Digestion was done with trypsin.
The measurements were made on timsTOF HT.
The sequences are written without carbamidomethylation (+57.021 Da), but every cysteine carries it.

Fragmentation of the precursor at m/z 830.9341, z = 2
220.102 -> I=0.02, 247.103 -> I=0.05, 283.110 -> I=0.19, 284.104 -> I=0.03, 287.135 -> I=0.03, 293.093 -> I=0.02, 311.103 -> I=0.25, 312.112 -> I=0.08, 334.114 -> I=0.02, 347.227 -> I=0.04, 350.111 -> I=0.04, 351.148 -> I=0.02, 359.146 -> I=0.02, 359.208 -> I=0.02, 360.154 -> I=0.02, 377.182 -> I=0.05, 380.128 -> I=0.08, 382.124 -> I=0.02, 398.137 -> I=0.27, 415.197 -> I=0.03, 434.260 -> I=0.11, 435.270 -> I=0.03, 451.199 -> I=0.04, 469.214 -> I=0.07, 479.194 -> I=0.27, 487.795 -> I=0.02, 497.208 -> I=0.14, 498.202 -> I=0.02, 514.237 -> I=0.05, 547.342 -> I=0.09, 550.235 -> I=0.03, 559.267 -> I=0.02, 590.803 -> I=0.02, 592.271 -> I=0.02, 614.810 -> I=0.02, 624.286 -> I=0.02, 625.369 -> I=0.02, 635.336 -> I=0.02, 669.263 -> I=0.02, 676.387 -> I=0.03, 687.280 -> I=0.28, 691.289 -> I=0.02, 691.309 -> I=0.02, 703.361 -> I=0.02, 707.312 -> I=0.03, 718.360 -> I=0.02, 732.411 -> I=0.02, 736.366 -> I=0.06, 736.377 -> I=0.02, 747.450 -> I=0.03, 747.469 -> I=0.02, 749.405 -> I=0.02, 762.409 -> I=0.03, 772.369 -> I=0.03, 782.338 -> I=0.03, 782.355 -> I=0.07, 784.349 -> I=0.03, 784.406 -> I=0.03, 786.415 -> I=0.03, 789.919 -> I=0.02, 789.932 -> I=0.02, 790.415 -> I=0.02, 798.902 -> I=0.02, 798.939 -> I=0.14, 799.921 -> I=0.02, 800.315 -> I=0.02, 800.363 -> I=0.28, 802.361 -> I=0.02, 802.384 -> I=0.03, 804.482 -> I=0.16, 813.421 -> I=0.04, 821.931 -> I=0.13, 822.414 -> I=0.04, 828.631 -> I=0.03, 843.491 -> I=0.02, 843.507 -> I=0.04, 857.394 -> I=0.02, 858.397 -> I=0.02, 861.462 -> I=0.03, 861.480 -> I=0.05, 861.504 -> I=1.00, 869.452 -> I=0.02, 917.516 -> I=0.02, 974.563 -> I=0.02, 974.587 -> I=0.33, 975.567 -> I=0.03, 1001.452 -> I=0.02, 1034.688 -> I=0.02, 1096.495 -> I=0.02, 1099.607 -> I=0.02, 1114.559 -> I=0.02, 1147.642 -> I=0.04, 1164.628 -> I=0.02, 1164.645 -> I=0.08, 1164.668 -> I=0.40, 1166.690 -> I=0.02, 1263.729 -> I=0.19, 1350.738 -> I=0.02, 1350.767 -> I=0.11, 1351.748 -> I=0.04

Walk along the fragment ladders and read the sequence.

Charge 2+ and m/z 830.9341 put the neutral mass of the precursor at 1659.854 Da.

The y series is read from the C-terminus and starts from water plus a proton (19.018):
y(n) 347.227: +328.209 = a gap of unknown composition
y(n) 434.260: +87.033 = S
y(n) 547.342: +113.082 = L/I
y(n) 747.469: +200.127 = possibly L/I + S, or T + V (order not shown)
y(n) 804.482: +57.013 = G
y(n) 861.504: +57.022 = G
y(n) 974.587: +113.083 = L/I
y(n) 1164.668: +190.081 = W(+3.99)
y(n) 1263.729: +99.061 = V
y(n) 1350.767: +87.038 = S
Going from the last y ion to the whole peptide (MH+): 310.09 = possibly M(+15.99) + Y (order not shown)

b-ion ladder, read starting at the N-terminus, from a single proton (1.007):
b2 311.103: +310.096 = possibly M(+15.99) + Y (order not shown)
b3 398.137: +87.034 = S
b4 497.208: +99.071 = V
b5 687.280: +190.072 = W(+3.99)
b6 800.363: +113.083 = L/I
b7 857.394: +57.031 = G
b9 1001.452: +144.058 = possibly G + S (order not shown)

Across the two ladders, b 1001.452 to the complement of y 747.469: 87.05 = S
Across the two ladders, b 1001.452 to the complement of y 547.342: 113.07 = L/I

Reading, N- to C-terminus: [310.096 Da]SVW[Trp->Kynurenin]LGGSLLS[328.209 Da] (unresolved stretches are given as masses). Read L as L or I.

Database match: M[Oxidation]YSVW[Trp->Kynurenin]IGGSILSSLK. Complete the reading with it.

- M[Oxidation]Y: calculated 310.099, observed 310.096
- SLK: calculated 328.211, observed 328.209
The whole peptide comes to 1659.854 Da, against 1659.854 measured.

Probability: 90%
Peak identities:
y9 861.50
y11 1164.67
y10 974.59
b6 800.36
b5 687.28
b4-H2O 479.19
b3 398.14
b2 311.10
a2 283.11
y12 1263.73
y8 804.48
b4 497.21
prec-CH4SO++ 798.94
prec-H2O++ 821.93
y4 434.26
y13 1350.77
y5 547.34
b3-H2O 380.13
b6-H2O 782.36
a4 469.21
b6-CH4SO 736.37
internal-SVW[Trp->Kynurenin] 377.18
y3 347.23
y11-NH3 1147.64
prec-NH3++ 822.41
a6 772.37
b2-H2O 293.09
b5-H2O 669.26
y7 747.47
y10++ 487.80
b10-H2O 1096.50
b9 1001.45
b7 857.39
y9-H2O 843.49